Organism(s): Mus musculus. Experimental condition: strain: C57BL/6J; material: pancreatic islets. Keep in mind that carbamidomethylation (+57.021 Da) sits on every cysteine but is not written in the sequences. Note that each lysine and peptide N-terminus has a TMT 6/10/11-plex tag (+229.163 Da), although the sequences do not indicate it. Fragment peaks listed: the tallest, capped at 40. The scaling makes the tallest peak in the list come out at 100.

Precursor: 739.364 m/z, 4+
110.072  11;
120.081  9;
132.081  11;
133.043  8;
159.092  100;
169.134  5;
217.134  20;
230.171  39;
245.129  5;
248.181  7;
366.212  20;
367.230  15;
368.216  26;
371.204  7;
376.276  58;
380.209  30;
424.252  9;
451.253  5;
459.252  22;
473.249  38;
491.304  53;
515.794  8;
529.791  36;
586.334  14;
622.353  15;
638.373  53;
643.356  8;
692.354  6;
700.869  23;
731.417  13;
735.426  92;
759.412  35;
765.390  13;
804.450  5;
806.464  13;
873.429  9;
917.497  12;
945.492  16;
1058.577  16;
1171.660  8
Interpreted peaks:
y1 +K: 376.276
y2 +D: 491.304
y3 +F: 638.373
y4 +P: 735.426
y4²⁺: 368.216
y5 +A: 806.464
b1 +H: 367.230
b2 +G: 424.252
b4 +PT: 622.353
b5 +H: 759.412
b5²⁺: 380.209
b6 +W: 945.492
b6²⁺: 473.249
b7 +L: 1058.577
b7²⁺: 529.791
b8 +L: 1171.660
b8²⁺: 586.334
b9²⁺ +N: 643.356
b10²⁺ +N(+0.98): 700.869
b11²⁺ +E: 765.390
b13²⁺ +TD: 873.429
b5-H2O²⁺: 371.204
b10-NH3²⁺: 692.354
a5: 731.417
a6: 917.497
internal PF-CO: 217.134
internal PF: 245.129
immonium H: 110.072
immonium F: 120.081
immonium C(cam): 133.043
immonium W: 159.092
whole tag: 230.171
Potential peptides:
#1 HGPTHWLLNN(+0.98)ETDCGWAPFDK | highly likely
#2 HGPTHWLLN(+0.98)NETDCGWAPFDK | less likely
Localization is not certain.
Modified residues: deamidation on N10
Chemical formula: C128[13C]8H194N32[15N]2O38S
Calculated mass: 2953.4223 Da
Matched intensity: 91%
From protein: Glucose-6-phosphate exchanger SLC37A1 (Slc37a1, Q8R070)
Location: 72-92
Taxon: Mus musculus
Precursor neutral mass: 2953.427 Da
Stretches of unproven order: P3-T4, T12-D13, C14-W16